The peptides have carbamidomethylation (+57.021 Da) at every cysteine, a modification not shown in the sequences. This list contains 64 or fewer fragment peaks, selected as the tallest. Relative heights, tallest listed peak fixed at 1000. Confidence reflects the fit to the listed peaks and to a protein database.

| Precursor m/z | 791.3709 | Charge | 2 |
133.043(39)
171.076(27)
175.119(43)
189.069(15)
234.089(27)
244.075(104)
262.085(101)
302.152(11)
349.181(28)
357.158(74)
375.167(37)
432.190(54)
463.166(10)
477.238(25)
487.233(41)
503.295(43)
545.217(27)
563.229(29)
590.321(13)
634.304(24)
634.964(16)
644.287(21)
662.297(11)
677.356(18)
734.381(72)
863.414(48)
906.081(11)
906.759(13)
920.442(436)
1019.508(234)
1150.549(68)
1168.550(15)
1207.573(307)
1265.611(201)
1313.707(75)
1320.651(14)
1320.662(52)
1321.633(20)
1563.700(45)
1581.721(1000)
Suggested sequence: CTIGMVGEGSIQSSR
ID confidence: 99%
Other contenders: -
Modifications: only the fixed ones; Formula: C62H108N20O24S2; Theoretical neutral mass: 1580.7287 Da; Error: -0.9 ppm; Share of listed intensity explained: 85%; Bond coverage: 12 of 14; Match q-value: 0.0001; Residues the ladder does not order: C1-T2
Annotated peaks: 1581.721 [precursor]; 920.442 [y9]; 1207.573 [y12]; 1019.508 [y10]; 244.075 [b2-H2O]; 262.085 [b2]; 357.158 [b3-H2O]; 734.381 [y7]; 1150.549 [y11]; 432.190 [b4]; 1320.662 [y13]; 863.414 [y8]; 175.119 [y1]; 133.043 [a1]; 375.167 [b3]; 563.229 [b5]; 349.181 [y3]; 234.089 [a2]; 545.217 [b5-H2O]; 477.238 [y4]; 634.304 [a6]; 644.287 [b6-H2O]; 677.356 [y6]; 189.069 [int(GM)]; 590.321 [y5]; 662.297 [b6]; 302.152 [int(IGM)]

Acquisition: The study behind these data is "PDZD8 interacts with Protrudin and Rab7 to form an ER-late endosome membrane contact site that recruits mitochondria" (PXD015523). Source organism: Homo sapiens. The study identifies interaction partners of the ER protein PDZD8 and of Protrudin (ZFYVE27) to characterise an ER–late endosome membrane contact site. Endogenous proteins were immunoprecipitated from crosslinked HCT116 cells with anti-PDZD8 or anti-Protrudin antibodies, or without antibody as control, in three biological replicates each, and analysed by label-free mass spectrometry. The proteins had been digested by trypsin. Data were collected on Q Exactive Plus. Processing: isotope clusters collapsed and converted to charge 1; other peaks left as measured.